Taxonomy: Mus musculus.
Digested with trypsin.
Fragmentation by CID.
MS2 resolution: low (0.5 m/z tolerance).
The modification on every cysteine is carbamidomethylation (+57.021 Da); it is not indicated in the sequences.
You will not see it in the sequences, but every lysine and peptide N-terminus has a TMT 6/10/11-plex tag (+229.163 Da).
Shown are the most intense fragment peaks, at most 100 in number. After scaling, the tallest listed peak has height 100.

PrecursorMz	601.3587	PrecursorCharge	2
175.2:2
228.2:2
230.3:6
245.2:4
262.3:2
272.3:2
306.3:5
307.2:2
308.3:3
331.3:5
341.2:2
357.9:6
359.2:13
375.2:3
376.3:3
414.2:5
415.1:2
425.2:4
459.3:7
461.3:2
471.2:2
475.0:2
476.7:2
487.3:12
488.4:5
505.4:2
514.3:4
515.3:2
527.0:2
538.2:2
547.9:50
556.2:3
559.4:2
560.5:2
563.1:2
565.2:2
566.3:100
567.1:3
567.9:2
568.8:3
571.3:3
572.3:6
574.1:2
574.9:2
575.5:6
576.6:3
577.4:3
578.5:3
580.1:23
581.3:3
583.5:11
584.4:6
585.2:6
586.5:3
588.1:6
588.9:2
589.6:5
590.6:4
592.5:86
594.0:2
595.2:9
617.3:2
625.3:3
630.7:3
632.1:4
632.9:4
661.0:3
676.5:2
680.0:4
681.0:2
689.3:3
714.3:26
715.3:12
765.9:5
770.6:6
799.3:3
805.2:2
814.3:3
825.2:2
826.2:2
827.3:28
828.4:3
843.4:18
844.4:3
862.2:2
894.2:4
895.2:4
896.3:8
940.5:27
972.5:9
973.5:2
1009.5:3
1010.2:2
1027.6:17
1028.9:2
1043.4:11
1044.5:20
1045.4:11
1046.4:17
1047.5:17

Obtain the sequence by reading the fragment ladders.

The 2+ precursor at m/z 601.3587 corresponds to a neutral mass of 1200.703 Da.

y ions: C-terminus first, starting mass water plus a proton (19.018):
y1 175.2: +156.2 = R
y3 375.2: +200.0 = a gap, perhaps A + E, or L/I + S, or T + V
y 843.4: +468.2 = a gap, not read here
Last y ion to whole peptide (MH+): 358.3 = E with the terminal +229.16

In the b series, reading runs from the N-terminus and begins at a proton (1.007):
b1 359.2: +358.2 = E with the terminal +229.16
b2 487.3: +128.1 = Q
b4 714.3: +227.0 = a gap, perhaps A + R, or L/I + N, or Q + V
b5 827.3: +113.0 = L/I
b6 940.5: +113.2 = L/I
b7 1027.6: +87.1 = S
From: last b ion; to: whole peptide (MH+ - H2O); difference: 156.1 = R

From these steps alone: EQ<gap 227.0>LLSR. Mass does not tell L from I, so L stands for either.

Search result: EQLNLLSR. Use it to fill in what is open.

LN accounts for the 227.0 gap (calc. 227.127).
The whole peptide comes to 1200.703 Da, against 1200.703 measured.

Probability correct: 99%
Labelled peaks:
175.2 → y1
375.2 → y3
843.4 → y7
359.2 → b1
487.3 → b2
714.3 → b4
827.3 → b5
940.5 → b6
1027.6 → b7
471.2 → y4-NH3
583.5 → b3-NH3
1009.5 → b7-H2O
459.3 → a2
572.3 → a3
592.5 → precursor-H2O^2
828.4 → b5 13C
844.4 → y7 13C